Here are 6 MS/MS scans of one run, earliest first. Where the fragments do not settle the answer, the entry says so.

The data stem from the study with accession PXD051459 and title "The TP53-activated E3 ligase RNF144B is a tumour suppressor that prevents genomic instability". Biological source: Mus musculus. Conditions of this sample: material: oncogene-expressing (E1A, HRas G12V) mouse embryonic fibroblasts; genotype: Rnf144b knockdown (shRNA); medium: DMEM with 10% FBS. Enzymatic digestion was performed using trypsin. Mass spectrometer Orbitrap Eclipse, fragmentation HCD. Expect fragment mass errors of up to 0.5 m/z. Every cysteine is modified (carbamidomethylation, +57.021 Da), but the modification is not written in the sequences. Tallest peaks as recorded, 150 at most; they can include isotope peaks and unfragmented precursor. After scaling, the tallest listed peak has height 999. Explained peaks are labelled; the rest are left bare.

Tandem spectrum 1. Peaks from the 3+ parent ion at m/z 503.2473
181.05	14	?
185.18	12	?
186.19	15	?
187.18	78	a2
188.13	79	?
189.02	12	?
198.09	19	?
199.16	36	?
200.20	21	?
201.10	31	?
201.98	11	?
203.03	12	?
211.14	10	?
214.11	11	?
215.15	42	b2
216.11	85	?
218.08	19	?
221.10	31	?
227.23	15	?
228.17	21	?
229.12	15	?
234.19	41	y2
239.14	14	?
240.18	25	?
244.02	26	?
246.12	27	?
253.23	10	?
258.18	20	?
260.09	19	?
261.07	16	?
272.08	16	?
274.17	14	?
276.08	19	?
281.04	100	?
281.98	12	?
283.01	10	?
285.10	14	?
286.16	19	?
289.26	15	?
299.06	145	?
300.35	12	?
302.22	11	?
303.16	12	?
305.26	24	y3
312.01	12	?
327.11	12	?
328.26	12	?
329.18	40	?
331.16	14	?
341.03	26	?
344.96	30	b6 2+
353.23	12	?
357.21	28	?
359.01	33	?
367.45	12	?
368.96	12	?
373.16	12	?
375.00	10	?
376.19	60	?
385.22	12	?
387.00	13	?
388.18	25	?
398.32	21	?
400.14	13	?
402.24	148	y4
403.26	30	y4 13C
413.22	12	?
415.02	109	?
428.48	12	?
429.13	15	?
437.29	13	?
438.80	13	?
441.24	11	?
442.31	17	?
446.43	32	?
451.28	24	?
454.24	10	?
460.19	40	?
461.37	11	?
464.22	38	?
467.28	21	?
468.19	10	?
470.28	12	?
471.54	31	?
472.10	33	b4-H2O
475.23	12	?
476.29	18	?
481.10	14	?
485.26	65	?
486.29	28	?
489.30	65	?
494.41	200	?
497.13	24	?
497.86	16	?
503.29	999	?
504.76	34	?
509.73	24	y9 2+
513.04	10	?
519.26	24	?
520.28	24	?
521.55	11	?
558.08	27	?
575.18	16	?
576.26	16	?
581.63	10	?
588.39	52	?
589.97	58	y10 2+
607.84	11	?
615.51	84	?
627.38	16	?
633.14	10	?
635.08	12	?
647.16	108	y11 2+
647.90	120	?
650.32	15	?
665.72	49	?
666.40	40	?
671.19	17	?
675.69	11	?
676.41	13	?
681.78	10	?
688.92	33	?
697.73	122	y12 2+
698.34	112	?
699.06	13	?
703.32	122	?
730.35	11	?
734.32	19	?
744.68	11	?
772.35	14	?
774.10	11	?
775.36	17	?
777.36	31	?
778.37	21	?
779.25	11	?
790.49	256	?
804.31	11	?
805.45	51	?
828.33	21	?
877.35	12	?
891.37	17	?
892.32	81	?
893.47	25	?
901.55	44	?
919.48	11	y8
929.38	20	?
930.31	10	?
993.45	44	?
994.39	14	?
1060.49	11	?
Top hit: LTDCVVM(ox)RDPASK
Certainty: 90%
Modified residues: oxidation on M7
Neutral mass: 1506.720 Da
Stretches of unproven order: M7-D9, S12-K13

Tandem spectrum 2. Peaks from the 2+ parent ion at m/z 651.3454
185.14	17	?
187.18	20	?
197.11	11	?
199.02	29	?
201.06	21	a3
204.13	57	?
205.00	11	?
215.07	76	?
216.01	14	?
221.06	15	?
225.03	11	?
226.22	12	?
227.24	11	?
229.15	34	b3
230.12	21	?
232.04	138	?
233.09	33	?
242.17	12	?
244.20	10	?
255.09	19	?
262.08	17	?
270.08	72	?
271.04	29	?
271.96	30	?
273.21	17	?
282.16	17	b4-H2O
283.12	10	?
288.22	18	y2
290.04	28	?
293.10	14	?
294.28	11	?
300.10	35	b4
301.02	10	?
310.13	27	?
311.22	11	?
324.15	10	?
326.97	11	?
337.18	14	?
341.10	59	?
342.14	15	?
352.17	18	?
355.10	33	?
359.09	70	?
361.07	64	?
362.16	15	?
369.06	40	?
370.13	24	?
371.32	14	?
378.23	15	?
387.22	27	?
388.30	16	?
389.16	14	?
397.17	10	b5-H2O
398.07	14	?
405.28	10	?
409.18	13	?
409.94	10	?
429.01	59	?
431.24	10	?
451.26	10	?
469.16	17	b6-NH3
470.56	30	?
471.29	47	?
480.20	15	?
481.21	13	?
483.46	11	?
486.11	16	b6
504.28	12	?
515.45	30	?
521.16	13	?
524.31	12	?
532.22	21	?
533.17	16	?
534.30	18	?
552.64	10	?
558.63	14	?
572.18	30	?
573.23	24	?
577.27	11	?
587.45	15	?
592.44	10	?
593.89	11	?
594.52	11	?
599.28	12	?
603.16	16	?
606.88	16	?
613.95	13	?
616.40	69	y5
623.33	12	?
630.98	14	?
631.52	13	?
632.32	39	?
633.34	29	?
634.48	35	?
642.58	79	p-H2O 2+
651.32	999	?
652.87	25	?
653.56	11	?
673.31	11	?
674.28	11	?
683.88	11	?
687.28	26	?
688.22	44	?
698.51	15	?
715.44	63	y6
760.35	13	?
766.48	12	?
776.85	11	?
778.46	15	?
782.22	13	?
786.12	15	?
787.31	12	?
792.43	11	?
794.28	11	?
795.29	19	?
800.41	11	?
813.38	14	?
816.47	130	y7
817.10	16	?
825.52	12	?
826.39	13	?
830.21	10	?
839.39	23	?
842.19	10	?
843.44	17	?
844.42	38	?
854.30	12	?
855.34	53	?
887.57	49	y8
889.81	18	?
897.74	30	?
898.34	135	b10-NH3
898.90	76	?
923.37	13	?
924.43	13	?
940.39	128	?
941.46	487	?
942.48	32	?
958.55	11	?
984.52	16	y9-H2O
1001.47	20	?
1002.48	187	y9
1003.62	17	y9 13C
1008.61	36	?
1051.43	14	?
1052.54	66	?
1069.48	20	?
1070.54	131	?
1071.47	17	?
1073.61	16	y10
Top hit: GGNAN(deam)ATVTQVLR
Certainty: 95%
Modified residues: deamidation on N5
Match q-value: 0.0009
Neutral mass: 1300.676 Da
Stretches of unproven order: G1-N3, T9-V11, L12-R13

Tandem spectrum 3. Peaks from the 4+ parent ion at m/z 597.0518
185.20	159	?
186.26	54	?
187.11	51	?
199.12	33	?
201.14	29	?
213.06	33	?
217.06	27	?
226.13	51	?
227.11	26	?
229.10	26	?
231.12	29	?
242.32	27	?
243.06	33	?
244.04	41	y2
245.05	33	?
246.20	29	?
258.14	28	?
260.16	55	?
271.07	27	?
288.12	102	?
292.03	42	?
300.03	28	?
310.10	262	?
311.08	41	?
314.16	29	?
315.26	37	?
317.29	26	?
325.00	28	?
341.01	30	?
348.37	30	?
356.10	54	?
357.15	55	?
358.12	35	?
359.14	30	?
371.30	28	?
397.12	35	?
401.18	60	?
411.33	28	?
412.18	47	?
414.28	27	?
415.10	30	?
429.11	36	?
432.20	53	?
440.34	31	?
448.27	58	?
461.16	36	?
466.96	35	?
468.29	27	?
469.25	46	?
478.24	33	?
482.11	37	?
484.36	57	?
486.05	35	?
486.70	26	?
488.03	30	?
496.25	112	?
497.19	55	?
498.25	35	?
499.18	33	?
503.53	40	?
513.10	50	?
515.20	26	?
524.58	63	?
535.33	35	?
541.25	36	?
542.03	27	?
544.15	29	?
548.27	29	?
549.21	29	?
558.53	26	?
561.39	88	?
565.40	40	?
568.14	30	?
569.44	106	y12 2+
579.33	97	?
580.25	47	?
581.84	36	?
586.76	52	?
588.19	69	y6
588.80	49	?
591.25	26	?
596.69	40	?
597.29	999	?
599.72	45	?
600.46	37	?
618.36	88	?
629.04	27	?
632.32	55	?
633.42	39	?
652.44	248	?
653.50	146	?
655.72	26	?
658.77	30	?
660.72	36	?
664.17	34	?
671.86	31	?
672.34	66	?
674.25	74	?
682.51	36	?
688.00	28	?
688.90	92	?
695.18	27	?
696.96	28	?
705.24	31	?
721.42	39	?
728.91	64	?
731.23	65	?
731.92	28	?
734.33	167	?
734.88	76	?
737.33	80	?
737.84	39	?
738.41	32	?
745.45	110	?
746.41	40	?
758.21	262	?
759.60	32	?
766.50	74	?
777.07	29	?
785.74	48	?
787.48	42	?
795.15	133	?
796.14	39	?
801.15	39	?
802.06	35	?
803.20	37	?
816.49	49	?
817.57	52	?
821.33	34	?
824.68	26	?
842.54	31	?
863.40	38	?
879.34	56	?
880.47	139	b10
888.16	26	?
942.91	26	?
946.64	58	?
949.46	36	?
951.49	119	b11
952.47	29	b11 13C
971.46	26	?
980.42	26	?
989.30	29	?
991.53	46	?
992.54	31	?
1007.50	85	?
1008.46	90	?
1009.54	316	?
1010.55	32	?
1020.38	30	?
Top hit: GEKGEAGPPGAAGPAGIKGPPGDDGPK picked at isotope +1
Certainty: 98%
Modified residues: none
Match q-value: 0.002
Neutral mass: 2384.178 Da (M+1 peak)
Stretches of unproven order: G1-G10, A12-A15, G16-P21, G22-G25, P26-K27

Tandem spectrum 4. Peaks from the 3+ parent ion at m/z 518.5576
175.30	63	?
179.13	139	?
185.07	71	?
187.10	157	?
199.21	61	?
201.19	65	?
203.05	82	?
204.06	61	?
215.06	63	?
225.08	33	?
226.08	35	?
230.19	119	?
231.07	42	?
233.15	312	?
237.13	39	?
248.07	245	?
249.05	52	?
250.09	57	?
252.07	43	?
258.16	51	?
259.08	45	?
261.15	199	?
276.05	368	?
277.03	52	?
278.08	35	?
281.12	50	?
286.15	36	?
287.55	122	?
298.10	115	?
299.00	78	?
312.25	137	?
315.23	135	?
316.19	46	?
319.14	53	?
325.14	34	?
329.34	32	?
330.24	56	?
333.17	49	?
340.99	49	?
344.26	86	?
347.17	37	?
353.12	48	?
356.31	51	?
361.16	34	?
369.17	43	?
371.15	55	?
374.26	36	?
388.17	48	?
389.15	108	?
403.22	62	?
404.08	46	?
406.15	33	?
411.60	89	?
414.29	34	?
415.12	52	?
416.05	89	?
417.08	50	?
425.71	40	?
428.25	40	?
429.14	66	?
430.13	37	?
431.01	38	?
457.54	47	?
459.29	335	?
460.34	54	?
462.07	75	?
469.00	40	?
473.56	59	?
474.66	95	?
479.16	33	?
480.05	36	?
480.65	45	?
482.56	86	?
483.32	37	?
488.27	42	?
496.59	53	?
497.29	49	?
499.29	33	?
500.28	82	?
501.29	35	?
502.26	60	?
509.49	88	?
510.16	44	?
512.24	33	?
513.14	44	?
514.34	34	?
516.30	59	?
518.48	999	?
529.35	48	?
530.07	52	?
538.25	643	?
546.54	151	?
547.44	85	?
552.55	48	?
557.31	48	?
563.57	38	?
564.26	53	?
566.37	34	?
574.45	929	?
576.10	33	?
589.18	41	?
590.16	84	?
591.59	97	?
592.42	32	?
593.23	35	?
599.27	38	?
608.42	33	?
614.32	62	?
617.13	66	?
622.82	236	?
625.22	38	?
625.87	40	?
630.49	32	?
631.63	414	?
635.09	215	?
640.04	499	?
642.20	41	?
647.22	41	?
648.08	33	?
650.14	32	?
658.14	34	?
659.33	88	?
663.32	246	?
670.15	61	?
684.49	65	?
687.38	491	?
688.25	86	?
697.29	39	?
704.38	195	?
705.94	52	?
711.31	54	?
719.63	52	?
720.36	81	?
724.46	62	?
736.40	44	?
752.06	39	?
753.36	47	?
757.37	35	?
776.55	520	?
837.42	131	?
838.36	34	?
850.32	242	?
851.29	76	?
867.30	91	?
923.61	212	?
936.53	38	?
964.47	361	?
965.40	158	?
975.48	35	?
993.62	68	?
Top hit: no peptide assigned
Neutral mass: 1552.651 Da

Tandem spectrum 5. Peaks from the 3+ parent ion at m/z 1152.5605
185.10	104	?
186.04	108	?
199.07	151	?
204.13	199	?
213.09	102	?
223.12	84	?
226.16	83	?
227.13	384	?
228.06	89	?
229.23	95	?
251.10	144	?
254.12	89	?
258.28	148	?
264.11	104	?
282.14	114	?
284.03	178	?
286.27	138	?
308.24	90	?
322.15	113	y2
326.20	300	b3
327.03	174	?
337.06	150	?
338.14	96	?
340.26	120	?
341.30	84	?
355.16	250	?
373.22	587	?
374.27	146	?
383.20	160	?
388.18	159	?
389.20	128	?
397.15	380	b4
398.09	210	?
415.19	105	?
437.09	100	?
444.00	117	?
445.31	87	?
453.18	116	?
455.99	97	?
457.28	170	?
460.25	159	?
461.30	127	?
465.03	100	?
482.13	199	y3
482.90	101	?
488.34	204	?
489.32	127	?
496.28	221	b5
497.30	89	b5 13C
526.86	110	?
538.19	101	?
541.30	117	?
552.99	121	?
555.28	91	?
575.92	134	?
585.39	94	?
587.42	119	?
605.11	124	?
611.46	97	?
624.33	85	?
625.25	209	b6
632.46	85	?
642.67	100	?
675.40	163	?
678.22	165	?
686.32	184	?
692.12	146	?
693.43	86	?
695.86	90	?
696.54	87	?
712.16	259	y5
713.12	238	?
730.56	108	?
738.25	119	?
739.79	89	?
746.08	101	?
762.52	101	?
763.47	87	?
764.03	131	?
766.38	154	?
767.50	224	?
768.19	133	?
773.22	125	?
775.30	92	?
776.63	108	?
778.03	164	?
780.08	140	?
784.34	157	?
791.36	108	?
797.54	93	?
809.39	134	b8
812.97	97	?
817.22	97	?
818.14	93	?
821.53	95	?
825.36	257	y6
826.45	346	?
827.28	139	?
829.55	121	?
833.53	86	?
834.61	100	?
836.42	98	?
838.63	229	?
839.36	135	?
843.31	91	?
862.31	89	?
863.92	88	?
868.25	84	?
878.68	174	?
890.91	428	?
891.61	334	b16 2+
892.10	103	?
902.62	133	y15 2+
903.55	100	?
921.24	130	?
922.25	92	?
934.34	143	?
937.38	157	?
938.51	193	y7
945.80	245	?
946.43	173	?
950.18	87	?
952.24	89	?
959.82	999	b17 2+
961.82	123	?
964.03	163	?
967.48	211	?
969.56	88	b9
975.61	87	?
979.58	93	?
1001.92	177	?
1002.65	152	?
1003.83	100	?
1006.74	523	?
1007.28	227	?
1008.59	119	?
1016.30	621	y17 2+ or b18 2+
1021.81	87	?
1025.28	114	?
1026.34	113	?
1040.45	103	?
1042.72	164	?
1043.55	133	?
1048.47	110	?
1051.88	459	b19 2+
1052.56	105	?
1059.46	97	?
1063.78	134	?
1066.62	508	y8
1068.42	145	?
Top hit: STHAVELACRDPSQ(deam)VEHLASSLQLITECFR
Certainty: 20%
Lower-ranked matches: STHAVELACRDPSQVEHLASSLQLITECFR picked at isotope +1 - 5%; STHAVELACRDPSQVEHLASSLQ(deam)LITECFR - 5%
Neutral mass: 3454.660 Da

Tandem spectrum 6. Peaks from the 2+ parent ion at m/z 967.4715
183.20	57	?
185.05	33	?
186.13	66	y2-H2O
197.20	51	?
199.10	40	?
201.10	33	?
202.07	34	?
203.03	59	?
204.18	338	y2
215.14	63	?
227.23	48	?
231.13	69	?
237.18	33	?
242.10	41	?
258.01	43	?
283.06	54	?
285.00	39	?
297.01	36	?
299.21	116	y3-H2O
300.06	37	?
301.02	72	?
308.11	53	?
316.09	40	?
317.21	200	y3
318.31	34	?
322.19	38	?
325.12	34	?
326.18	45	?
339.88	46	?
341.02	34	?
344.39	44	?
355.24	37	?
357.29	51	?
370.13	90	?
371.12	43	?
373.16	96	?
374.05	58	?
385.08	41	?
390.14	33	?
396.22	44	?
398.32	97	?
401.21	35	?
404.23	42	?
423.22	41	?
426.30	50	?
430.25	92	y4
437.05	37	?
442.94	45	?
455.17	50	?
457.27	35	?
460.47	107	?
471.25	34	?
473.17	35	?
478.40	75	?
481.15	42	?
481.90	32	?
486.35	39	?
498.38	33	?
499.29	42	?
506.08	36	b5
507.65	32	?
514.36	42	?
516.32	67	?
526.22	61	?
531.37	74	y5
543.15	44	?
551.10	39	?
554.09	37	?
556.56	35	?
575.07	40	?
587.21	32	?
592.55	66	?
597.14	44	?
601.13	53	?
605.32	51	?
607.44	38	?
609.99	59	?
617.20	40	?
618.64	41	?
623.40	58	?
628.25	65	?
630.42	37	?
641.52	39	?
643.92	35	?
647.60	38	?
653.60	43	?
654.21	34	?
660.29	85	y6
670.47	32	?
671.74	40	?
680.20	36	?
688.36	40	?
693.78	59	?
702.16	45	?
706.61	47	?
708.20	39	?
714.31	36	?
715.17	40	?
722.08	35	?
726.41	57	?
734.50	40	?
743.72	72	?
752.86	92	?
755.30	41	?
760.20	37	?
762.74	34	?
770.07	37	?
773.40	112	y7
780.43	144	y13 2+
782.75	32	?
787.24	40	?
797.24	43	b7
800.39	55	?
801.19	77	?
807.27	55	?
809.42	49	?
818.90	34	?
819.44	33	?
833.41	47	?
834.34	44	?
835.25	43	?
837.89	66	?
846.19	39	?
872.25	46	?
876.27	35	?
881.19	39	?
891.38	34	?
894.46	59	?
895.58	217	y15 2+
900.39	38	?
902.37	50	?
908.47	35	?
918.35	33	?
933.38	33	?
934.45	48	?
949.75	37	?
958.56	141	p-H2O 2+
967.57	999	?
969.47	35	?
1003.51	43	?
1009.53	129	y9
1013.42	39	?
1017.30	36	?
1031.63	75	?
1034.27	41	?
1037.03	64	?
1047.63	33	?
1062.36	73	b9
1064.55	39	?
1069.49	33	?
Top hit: GSN(deam)DMQYQHVIETLIGK
Certainty: 90%
Lower-ranked matches: GSNDMQ(deam)YQHVIETLIGK - 5%
These differ only in where the modification sits.
Modified residues: deamidation on N3
Neutral mass: 1932.928 Da
Stretches of unproven order: G1-S2, N3-D4, Q6-Y7, G16-K17